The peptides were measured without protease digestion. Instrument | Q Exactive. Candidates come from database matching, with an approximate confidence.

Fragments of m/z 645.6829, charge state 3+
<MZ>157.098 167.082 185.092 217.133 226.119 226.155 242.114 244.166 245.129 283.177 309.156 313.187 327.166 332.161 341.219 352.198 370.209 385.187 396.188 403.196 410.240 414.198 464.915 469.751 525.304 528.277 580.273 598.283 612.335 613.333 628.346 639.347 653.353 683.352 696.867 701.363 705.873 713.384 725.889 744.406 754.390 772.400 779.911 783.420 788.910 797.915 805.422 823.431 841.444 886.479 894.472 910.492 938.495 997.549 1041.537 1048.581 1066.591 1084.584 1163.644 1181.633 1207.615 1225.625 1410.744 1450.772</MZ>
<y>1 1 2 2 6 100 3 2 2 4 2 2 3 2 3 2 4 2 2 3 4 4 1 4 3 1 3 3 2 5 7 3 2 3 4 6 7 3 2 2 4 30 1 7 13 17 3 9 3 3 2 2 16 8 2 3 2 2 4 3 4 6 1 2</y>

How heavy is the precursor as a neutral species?
In daltons, 1934.027, from (m/z − 1.00728) × 3.

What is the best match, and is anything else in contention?
SGPKPFSAPKPQTSPSPKP (0.99)

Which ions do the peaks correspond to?
* 157.098 = int SP-CO
* 167.082 = int SP-H2O
* 185.092 = int SP
* 217.133 = int PF-CO
* 226.119 = int PQ
* 226.155 = y2-H2O
* 242.114 = b3
* 244.166 = y2
* 245.129 = int PF
* 283.177 = int GPK
* 309.156 = int PQT-H2O
* 313.187 = int SPK
* 327.166 = int PQT
* 332.161 = int PFS
* 341.219 = y3
* 352.198 = b4-H2O
* 370.209 = b4
* 403.196 = int PFSA
* 410.240 = y4-H2O
* 414.198 = int PQTS
* 469.751 = y9²⁺
* 525.304 = y5
* 598.283 = int PQTSPS
* 612.335 = y6
* 628.346 = int PKPFSA
* 639.347 = int PKPQTS
* 653.353 = b13-H2O²⁺
* 683.352 = b7-H2O
* 696.867 = b14-H2O²⁺
* 701.363 = b7
* 705.873 = b14²⁺
* 713.384 = y7
* 725.889 = y14-H2O²⁺
* 744.406 = a8
* 772.400 = b8
* 783.420 = y15²⁺
* 788.910 = b16-H2O²⁺
* 797.915 = b16²⁺
* 823.431 = y8-H2O
* 841.444 = y8
* 910.492 = b18²⁺
* 938.495 = y9
* 997.549 = b10
* 1048.581 = y10-H2O
* 1066.591 = y10
* 1163.644 = y11
* 1410.744 = b14
* 1450.772 = y14-H2O

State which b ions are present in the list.
b3, b4, b7, b8, b10, b14, b16 and b18.